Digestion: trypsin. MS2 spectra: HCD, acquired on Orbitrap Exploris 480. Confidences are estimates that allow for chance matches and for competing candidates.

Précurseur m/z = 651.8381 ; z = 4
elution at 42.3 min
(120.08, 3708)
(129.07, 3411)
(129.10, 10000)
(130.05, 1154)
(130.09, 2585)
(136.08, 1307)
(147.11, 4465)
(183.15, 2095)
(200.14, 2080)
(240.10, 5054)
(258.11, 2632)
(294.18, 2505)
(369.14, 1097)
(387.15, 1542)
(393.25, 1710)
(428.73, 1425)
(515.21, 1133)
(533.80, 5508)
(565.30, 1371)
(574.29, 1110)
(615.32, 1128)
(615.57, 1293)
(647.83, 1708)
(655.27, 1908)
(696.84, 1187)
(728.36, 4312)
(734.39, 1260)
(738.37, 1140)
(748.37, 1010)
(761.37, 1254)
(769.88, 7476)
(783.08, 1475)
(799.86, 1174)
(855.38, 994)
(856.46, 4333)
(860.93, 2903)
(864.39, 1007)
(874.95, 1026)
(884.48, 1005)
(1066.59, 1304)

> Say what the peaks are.
147.11: y1 +K | 294.18: y2 +F | 393.25: y3 +V | 565.30: y5 +GD | 728.36: y6 +Y | 856.46: y7 +K | 428.73: y7++ | 1066.59: y9 +PI | 533.80: y9++ | 748.37: y13++ | 860.93: y15++ +PQ | 574.29: y15+++ | 783.08: y20+++ | 130.05: b1 +[Acetyl]-S | 258.11: b2 +Q | 387.15: b3 +E | 515.21: b4 +Q | 884.48: b7 +LKK | 769.88: b13++ | 874.95: b15++ +PI | 129.10: y1-H2O | 130.09: y1-NH3 | 240.10: b2-H2O | 369.14: b3-H2O | 761.37: b13-NH3++ | 655.27: PQGEQD internal | 120.08: immonium F | 136.08: immonium Y

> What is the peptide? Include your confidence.
#1 [Acetyl]-SQEQLKKPQGEQDPIKYGDVFK: confident

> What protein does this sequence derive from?
SMP domain-containing protein (LOC100809281, I1L849, Glycine max), residues 2 to 23.